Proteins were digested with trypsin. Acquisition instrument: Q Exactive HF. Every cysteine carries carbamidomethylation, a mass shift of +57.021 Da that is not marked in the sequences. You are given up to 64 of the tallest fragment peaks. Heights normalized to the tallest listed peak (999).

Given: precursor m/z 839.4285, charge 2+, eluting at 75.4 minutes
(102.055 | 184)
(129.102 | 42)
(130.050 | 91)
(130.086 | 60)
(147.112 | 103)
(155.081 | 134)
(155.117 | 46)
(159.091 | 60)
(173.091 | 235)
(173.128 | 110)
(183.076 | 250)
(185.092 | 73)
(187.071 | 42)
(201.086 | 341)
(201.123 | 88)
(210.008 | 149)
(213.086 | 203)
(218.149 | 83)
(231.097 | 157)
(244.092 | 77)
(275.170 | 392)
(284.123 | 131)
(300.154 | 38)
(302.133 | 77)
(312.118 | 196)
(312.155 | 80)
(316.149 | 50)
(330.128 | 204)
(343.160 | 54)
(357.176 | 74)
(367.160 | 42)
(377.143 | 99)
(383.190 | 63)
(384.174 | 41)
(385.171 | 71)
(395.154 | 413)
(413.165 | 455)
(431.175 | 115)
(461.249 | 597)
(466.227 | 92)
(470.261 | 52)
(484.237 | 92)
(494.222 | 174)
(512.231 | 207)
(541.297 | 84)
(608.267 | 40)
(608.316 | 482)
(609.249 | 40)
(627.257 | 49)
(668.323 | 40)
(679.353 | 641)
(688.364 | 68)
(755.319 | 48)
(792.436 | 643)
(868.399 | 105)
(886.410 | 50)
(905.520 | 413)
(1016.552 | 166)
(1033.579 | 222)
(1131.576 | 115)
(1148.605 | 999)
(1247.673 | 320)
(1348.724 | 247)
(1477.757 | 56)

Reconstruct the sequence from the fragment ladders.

Since the precursor at m/z 839.4285 has charge 2+, its neutral mass is 1676.842 Da.

The y series is read from the C-terminus and starts from water plus a proton (19.018):
y1 147.112: +128.094 = K
y2 218.149: +71.037 = A
y3 275.170: +57.021 = G
y4 461.249: +186.079 = W
y5 608.316: +147.067 = F
y6 679.353: +71.037 = A
y7 792.436: +113.083 = L/I
y8 905.520: +113.084 = L/I
y9 1033.579: +128.059 = Q
y10 1148.605: +115.026 = D
y11 1247.673: +99.068 = V
y12 1348.724: +101.051 = T
y13 1477.757: +129.033 = E
The last y ion falls 200.09 short of MH+, which corresponds to a gap consistent with A + E

b series, read from the N-terminus, beginning at a proton (1.007):
b2 201.086: +200.079 = a gap consistent with A + E
b3 330.128: +129.042 = E
b4 431.175: +101.047 = T
b ion 886.410: +455.235 = a stretch of undetermined residues

Partial sequence: <200.079>ETVDQLLAFWGAK. L is written for L/I.

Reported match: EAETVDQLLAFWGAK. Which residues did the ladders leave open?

EA accounts for the 200.079 gap (calc. 200.080).
Peptide mass: 1676.841 Da (calculated).

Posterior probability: 99%
Matched peaks: y1 (147.112) | y2 (218.149) | y3 (275.170) | y4 (461.249) | y5 (608.316) | y6 (679.353) | y7 (792.436) | y8 (905.520) | y9 (1033.579) | y10 (1148.605) | y11 (1247.673) | y12 (1348.724) | y13 (1477.757) | b2 (201.086) | b3 (330.128) | b4 (431.175) | b8 (886.410) | y1-H2O (129.102) | y1-NH3 (130.086) | y2-NH3 (201.123) | y9-NH3 (1016.552) | y10-NH3 (1131.576) | b2-H2O (183.076) | b3-H2O (312.118) | b4-H2O (413.165) | b5-H2O (512.231) | b6-H2O (627.257) | b7-H2O (755.319) | b8-H2O (868.399) | a1 (102.055) | a2 (173.091) | a3 (302.133) | internal ET-H2O (213.086) | internal ET (231.097) | internal DQ (244.092) | internal TVD (316.149) | internal VDQ (343.160) | internal DQL (357.176) | internal DQLL (470.261) | immonium W (159.091)